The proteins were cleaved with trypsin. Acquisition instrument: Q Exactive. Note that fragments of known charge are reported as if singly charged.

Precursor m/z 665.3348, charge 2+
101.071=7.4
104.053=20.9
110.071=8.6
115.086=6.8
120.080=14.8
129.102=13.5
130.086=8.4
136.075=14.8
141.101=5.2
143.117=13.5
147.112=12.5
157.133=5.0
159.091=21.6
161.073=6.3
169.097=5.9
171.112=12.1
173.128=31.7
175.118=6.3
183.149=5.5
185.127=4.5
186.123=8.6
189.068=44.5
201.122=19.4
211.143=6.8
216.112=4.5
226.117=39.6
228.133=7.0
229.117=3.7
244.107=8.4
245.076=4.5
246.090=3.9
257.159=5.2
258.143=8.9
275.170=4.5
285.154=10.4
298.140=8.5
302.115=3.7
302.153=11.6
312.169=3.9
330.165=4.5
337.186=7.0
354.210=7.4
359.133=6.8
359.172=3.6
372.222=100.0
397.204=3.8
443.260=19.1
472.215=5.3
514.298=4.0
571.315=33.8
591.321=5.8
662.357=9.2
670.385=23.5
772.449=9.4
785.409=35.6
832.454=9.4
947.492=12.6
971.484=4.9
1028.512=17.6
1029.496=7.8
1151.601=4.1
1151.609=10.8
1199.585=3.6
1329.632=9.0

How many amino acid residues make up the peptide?
A total of 13 residues.

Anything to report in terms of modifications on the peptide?
No, none.

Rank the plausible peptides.
MGLGWDVGAAPQK
How sure: very high, 99%

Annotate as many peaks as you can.
imm(Q) 101.071; imm(M) 104.053; y1-H2O 129.102; y1-NH3 130.086; internal AP-CO 141.101; internal GL-CO 143.117; y1 147.112; imm(W) 159.091; a2 161.073; internal AP 169.097; internal GL 171.112; b2 189.068; internal GW-CO 216.112; internal PQ 226.117; internal GLG 228.133; internal GW 244.107; y2-H2O 257.159; y2-NH3 258.143; y2 275.170; internal WD 302.115; b3 302.153; y3-H2O 354.210; internal GWD 359.133; b4 359.172; y3 372.222; y4 443.260; internal LGWD 472.215; y5 514.298; y6 571.315; y7 670.385; y8 785.409; y9 971.484; y10 1028.512